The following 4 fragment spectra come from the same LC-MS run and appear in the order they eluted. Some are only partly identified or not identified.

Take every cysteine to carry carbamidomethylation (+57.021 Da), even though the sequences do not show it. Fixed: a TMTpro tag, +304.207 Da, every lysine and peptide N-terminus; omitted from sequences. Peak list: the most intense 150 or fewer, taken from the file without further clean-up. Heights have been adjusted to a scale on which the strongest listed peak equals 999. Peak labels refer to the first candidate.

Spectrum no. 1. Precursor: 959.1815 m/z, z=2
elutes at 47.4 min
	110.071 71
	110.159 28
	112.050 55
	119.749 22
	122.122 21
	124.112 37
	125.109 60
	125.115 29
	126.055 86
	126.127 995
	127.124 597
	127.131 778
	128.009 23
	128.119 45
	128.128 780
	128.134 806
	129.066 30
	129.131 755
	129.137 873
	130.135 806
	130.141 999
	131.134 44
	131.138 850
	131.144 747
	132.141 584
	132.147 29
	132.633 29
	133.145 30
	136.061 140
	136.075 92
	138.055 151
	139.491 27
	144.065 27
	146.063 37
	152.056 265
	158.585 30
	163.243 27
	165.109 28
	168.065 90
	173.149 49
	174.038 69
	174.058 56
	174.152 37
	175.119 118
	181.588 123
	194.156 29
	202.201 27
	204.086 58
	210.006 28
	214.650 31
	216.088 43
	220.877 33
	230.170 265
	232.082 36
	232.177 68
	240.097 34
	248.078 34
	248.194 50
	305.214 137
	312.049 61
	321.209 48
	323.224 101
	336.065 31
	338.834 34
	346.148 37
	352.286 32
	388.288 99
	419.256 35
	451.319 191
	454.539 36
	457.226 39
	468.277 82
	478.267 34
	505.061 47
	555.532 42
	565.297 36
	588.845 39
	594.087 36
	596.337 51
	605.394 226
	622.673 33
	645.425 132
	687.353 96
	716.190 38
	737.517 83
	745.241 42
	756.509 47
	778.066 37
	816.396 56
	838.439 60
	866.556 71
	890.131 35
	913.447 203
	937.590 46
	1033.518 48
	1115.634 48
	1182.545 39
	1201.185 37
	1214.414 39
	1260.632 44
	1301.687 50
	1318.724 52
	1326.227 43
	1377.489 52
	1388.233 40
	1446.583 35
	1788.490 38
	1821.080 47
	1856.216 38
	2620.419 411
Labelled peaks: nothing assigned
ID: none found

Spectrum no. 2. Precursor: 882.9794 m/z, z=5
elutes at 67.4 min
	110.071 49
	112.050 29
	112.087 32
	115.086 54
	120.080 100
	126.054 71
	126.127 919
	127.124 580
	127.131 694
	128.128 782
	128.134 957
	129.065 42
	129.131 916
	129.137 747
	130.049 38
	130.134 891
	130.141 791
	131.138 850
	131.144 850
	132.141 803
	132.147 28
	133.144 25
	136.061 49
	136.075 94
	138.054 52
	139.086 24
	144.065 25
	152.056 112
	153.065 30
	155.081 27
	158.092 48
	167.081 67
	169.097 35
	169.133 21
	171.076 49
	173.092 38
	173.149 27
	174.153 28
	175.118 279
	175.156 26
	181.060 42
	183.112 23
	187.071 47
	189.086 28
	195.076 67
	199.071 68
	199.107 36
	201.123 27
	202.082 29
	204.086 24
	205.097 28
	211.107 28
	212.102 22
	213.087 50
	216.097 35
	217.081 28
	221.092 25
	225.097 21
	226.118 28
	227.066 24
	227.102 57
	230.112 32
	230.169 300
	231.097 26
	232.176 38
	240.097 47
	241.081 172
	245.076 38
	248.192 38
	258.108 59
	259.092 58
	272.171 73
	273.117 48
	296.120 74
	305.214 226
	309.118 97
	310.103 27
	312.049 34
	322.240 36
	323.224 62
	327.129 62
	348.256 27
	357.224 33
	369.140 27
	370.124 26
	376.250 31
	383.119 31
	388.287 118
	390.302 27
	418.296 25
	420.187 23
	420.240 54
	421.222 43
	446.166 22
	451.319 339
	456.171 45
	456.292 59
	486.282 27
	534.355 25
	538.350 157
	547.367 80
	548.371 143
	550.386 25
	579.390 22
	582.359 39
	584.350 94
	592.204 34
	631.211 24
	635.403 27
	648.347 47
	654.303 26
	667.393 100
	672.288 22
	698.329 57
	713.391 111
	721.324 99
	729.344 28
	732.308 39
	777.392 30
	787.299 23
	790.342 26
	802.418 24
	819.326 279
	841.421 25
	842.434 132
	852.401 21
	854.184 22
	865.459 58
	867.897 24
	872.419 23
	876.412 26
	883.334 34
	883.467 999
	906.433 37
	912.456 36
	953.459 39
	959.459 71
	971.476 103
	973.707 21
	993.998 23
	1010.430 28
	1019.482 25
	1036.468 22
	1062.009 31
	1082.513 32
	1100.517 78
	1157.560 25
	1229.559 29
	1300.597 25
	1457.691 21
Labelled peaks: nothing assigned
ID: not identified

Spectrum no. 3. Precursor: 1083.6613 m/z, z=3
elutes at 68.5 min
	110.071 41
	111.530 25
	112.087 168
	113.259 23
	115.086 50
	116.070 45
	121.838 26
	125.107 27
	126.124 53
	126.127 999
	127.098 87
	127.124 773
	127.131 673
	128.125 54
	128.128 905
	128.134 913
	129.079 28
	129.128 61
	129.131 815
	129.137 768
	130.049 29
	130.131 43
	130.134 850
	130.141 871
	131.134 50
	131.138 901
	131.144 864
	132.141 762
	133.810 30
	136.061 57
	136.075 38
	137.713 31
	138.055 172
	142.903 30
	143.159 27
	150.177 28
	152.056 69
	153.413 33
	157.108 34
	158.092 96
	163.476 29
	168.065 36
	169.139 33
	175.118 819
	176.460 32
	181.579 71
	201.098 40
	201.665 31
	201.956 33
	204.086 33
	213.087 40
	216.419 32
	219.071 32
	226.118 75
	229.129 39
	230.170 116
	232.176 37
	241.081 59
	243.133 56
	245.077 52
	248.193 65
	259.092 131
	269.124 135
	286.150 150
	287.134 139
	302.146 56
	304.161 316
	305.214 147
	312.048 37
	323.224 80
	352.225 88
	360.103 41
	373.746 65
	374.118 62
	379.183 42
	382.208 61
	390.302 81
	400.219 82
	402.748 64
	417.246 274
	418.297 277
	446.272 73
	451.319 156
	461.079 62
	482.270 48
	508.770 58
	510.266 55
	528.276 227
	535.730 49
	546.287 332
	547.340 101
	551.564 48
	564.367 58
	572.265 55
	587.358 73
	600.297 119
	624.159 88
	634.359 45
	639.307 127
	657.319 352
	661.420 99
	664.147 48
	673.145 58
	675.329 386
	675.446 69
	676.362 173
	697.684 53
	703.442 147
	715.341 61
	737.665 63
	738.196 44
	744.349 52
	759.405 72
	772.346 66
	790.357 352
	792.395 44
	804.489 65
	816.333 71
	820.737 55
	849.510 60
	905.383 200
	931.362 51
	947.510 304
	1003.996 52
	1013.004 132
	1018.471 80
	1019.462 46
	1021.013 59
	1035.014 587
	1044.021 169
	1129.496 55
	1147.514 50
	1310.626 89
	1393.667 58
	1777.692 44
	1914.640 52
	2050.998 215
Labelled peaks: nothing assigned
ID: unknown

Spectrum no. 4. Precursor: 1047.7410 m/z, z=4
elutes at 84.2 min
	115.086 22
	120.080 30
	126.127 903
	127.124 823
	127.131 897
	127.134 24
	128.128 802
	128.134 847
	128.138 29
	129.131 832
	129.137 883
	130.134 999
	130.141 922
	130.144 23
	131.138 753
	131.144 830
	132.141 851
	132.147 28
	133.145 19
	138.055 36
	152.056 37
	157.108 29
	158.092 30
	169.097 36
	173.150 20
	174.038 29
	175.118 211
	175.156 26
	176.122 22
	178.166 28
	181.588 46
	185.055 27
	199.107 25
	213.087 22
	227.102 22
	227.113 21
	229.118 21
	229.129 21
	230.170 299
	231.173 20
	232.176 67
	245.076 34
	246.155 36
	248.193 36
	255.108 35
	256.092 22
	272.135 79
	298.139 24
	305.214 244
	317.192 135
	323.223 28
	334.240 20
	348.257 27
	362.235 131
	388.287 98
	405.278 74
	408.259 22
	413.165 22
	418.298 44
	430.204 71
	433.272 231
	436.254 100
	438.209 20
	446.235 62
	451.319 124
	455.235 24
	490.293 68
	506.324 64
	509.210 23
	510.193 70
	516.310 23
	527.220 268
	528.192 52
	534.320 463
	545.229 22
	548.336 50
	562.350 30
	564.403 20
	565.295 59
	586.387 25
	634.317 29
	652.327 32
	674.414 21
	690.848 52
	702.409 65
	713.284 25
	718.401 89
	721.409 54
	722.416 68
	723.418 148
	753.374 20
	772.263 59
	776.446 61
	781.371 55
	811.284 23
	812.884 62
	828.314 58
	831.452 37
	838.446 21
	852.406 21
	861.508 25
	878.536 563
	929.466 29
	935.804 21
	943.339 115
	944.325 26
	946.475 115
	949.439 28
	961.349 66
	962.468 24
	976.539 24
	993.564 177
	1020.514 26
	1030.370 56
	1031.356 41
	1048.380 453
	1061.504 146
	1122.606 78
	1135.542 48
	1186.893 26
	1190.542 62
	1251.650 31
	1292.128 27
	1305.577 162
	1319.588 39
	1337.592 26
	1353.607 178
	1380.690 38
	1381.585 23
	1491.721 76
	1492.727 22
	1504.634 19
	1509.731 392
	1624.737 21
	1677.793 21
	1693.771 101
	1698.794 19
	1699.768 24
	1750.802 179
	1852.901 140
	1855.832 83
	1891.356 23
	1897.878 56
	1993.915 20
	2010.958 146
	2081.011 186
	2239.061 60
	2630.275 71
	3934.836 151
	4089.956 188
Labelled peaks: nothing assigned
ID: unassigned

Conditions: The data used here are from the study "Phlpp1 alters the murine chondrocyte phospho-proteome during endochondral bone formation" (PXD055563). Species: Mus musculus. Sample details: material: chondrocytes; extract: phosphopeptide enriched (Fe-NTA); fraction: 08. Digestion of the proteins employed trypsin. Recorded on Orbitrap Fusion Lumos.